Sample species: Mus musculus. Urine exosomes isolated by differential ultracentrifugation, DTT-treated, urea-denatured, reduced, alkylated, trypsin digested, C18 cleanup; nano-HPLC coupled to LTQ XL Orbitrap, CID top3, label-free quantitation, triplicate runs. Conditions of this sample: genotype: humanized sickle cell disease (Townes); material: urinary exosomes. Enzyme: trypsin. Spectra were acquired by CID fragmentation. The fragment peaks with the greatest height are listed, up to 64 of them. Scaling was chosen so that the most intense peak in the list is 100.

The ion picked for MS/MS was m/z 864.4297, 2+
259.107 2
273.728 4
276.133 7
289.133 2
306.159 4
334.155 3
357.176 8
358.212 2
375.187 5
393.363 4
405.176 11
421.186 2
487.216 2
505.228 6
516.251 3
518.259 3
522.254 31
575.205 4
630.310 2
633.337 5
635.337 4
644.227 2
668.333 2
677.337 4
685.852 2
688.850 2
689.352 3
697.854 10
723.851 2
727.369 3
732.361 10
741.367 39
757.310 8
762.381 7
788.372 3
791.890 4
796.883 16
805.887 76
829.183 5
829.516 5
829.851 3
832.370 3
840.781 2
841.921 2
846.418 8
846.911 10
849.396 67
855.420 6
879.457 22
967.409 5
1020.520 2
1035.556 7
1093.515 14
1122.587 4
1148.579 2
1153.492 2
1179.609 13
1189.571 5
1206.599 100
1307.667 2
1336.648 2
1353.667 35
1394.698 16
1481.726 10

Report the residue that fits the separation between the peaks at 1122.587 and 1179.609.
Difference 57.022, in line with glycine (G) (residue mass 57.021).

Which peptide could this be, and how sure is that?
1. WFSQGSRPFIFQEV | 0.99

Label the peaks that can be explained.
| m/z | ion |
|---|---|
| 276.133 | internal FQ |
| 306.159 | a2+ |
| 334.155 | b2+ |
| 357.176 | y3-H2O+ |
| 358.212 | internal PFI |
| 375.187 | y3+ |
| 405.176 | internal FQE |
| 421.186 | b3+ |
| 505.228 | y4-NH3+ |
| 518.259 | internal IFQE |
| 522.254 | y4+ |
| 633.337 | internal PFIFQ |
| 635.337 | y5+ |
| 668.333 | b11-H2O++ |
| 677.337 | b11++ |
| 688.850 | y12-H2O++ |
| 689.352 | y12-H2O++ isotope |
| 697.854 | y12++ |
| 732.361 | b12-H2O++ |
| 741.367 | b12++ |
| 762.381 | y13-H2O++ |
| 796.883 | b13-H2O++ |
| 805.887 | b13++ |
| 832.370 | b7-NH3+ |
| 849.396 | b7+ |
| 855.420 | precursor-H2O++ |
| 879.457 | y7+ |
| 1035.556 | y8+ |
| 1093.515 | b9+ |
| 1122.587 | y9+ |
| 1179.609 | y10+ |
| 1189.571 | b10-NH3+ |
| 1206.599 | b10+ |
| 1307.667 | y11+ |
| 1336.648 | b11-NH3+ |
| 1353.667 | b11+ |
| 1394.698 | y12+ |
| 1481.726 | b12+ |

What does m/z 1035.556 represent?
Ion y8+ is the peak at m/z 1035.556: the last 8 residues (RPFIFQEV), charge 1+.

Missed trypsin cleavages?
None present.